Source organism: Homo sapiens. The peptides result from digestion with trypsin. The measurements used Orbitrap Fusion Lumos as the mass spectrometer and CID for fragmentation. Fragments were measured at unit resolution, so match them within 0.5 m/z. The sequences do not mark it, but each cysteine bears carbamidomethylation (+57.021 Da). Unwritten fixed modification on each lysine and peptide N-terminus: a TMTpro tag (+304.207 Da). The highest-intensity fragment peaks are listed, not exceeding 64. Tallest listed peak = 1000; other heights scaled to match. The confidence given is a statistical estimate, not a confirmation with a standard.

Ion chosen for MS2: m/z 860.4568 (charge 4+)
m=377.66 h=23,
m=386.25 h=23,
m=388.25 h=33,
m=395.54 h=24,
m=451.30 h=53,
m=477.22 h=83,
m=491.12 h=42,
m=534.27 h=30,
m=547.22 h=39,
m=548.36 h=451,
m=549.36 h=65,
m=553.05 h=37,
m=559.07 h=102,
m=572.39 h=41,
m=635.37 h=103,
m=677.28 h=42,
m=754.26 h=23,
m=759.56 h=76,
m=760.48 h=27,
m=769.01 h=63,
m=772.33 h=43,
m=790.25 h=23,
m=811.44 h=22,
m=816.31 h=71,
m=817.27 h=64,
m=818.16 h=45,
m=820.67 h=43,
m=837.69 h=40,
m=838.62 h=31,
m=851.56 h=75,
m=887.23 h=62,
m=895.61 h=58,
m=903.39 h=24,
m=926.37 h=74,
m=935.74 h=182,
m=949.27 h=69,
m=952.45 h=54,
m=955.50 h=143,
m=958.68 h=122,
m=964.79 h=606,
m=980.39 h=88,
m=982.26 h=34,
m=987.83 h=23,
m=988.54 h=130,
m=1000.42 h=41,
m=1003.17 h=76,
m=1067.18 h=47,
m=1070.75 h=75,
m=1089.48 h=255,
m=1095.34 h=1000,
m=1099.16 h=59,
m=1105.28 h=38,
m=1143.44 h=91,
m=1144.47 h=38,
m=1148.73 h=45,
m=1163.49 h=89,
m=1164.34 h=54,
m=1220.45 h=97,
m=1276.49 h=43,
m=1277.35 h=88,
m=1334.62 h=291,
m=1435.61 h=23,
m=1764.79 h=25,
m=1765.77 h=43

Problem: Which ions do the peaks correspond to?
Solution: 451.30: y1 | 548.36: y2 | 635.37: y3 | 772.33: y4 | 1000.42: y6 | 895.61: y10(2+) | 1067.18: y13(2+) | 1148.73: y14(2+) | 988.54: y19(3+) | 477.22: b2 | 534.27: b3 | 980.39: b6 | 1143.44: b7 | 1435.61: b9 | 769.01: b10(2+) | 1764.79: b12 | 1099.16: b13(2+) | 1163.49: b14(2+) | 1220.45: b15(2+) | 1334.62: b17(2+) | 935.74: b18(3+) | 964.79: b19(3+) | 816.31: b11-H2O(2+) | 549.36: y2+i | 1144.47: b7+i

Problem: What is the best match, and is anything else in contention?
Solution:
  GDGPWYYYETIDKELIDHSPK [99%]

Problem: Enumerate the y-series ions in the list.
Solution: y1, y2, y3, y4, y6, y10, y13, y14 and y19.

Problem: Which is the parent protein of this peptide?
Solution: NADH dehydrogenase [ubiquinone] 1 beta subcomplex subunit 5, mitochondrial (NDUFB5, O43674), residues 164 to 184.